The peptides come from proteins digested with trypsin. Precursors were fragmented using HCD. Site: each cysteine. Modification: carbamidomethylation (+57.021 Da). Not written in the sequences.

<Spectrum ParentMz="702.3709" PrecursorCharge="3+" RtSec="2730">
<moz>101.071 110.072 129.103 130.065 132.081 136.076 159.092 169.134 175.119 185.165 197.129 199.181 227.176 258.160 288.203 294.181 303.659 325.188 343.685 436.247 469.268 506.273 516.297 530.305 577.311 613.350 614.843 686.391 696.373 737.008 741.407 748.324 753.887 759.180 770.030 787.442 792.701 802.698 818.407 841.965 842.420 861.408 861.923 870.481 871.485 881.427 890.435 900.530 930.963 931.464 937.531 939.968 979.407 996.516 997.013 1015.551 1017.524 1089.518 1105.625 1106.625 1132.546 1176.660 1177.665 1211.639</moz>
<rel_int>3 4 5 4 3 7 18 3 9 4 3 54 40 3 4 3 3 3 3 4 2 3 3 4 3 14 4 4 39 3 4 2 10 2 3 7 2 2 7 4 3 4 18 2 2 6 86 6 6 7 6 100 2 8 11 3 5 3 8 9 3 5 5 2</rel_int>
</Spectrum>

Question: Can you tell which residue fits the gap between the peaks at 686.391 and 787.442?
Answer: The difference is 101.051, which corresponds to threonine (T), residue mass 101.048.

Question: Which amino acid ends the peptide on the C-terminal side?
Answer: Arginine (R).

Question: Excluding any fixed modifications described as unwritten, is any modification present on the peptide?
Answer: No.

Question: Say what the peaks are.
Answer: 175.119 y1; 288.203 y2; 530.305 y4; 686.391 y6; 787.442 y7; 900.530 y8; 1015.551 y9; 614.843 y11++; 696.373 y12++; 753.887 y13++; 818.407 y14++; 861.923 y15++; 890.435 y16++; 939.968 y17++; 996.516 y18++; 227.176 b2; 1211.639 y11-NH3; 881.427 y16-H2O++; 930.963 y17-H2O++; 931.464 y17-NH3++; 199.181 a2; 101.071 imm(Q); 136.076 imm(Y); 997.013 y18++ M+1

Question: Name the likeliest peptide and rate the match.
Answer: LLVGSEDYGRDLTGVQNLR
Estimated confidence: 99%
Lower-ranked matches: none in contention
Likely co-fragmented peptide: AGPPVPASHIAPAPVQPPMIR, charge 3, m/z 701.72; its peaks: 516.297 y4; 613.350 y5; 741.407 y6; 937.531 y8; 1105.625 y10; 1176.660 y11